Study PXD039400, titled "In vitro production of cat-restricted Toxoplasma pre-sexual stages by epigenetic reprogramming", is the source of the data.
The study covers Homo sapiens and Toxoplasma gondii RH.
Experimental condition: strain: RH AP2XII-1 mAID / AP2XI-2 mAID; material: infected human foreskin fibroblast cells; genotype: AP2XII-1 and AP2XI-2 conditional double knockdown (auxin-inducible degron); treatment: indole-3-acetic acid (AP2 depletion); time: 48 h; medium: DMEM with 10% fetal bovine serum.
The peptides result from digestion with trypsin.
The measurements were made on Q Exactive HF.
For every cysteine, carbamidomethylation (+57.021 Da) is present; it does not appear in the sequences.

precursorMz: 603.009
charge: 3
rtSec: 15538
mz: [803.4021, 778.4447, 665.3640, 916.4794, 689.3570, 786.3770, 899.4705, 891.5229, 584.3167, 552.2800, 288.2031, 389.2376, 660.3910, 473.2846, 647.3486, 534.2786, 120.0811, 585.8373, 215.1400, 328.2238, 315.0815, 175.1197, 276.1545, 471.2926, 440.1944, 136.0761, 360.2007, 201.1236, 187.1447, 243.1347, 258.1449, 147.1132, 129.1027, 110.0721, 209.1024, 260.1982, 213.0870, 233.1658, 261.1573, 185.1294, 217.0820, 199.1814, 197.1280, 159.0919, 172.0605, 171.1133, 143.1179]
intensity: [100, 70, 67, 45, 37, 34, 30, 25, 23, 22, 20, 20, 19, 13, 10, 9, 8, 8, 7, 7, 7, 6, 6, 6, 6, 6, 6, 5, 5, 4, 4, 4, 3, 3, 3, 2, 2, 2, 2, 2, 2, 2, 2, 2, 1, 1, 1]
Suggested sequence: AHETLLLLLNSELQGR
Confidence in the match: almost certain, 99%
Modifications: none
Elemental formula: C79H135N23O25
Monoisotopic mass: 1805.9999 Da
Explained intensity: 78%
Bond coverage: 10 of 15
From protein: Fms-interacting protein (BN1205_025760, B9Q5N9)
Residues: 736-751
Species: Toxoplasma gondii
Neutral mass: 1806.005 Da
Stretches of unproven order: A1-H2, E3-L5, S11-E12, Q14-G15
Ions assigned: 110.0721 (imm H); 175.1197 (y1); 187.1447 (internal TL-CO); 197.1280 (internal TL-H2O); 209.1024 (b2); 215.1400 (internal TL); 217.0820 (internal SE); 243.1347 (internal EL); 328.2238 (internal TLL); 360.2007 (y3); 473.2846 (y4); 552.2800 (b5); 584.3167 (y5-H2O); 647.3486 (b6-H2O); 665.3640 (b6); 689.3570 (y6); 778.4447 (b7); 786.3770 (y7-NH3); 803.4021 (y7); 891.5229 (b8); 899.4705 (y8-NH3); 916.4794 (y8)